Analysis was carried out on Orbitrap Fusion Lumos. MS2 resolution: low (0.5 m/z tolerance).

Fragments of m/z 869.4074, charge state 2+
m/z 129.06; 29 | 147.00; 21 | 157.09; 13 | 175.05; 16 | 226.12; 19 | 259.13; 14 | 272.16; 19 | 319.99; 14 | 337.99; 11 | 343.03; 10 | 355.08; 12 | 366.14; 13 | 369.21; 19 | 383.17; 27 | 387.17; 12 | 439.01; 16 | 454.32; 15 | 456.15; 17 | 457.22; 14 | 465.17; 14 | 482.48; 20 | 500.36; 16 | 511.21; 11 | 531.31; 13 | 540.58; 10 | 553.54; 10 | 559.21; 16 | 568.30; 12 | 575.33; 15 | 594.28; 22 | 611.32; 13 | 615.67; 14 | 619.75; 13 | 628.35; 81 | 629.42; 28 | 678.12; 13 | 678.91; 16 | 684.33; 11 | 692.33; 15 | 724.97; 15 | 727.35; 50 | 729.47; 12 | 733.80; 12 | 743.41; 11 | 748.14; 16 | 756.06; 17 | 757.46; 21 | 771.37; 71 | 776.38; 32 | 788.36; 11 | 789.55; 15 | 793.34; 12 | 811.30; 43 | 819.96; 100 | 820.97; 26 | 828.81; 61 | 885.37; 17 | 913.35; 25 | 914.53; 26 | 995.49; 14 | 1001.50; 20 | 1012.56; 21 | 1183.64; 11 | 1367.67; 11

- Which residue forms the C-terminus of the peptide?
  Residue: lysine (K).

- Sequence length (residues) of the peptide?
  17 residues.

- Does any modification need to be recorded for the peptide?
  Yes, as follows: phosphorylation on S3.

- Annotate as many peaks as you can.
  - y1, 147.00
- y6, 531.31
- y7, 628.35
- y8, 727.35
- y10, 1001.50
- b2, 157.09
- y5-H2O, 456.15
- y7-NH3, 611.32
- y16-H3PO4^2, 771.37
- b3-H3PO4, 226.12
- b5-H3PO4, 454.32
- b6-H3PO4, 568.30
- b8-H3PO4, 776.38
- b9-H3PO4, 913.35
- b10-H3PO4, 1012.56
- a2 or y1-H2O, 129.06
- y7 isotope, 629.42

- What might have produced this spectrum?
  VGS[Phospho]LDNAHHVPGGGNVK
Match confidence: 99%

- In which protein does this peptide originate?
  Microtubule-associated protein 2 (Map2, P20357), residues 1741 to 1757.

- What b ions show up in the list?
  b2.

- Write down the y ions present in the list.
  y1, y6, y7, y8 and y10.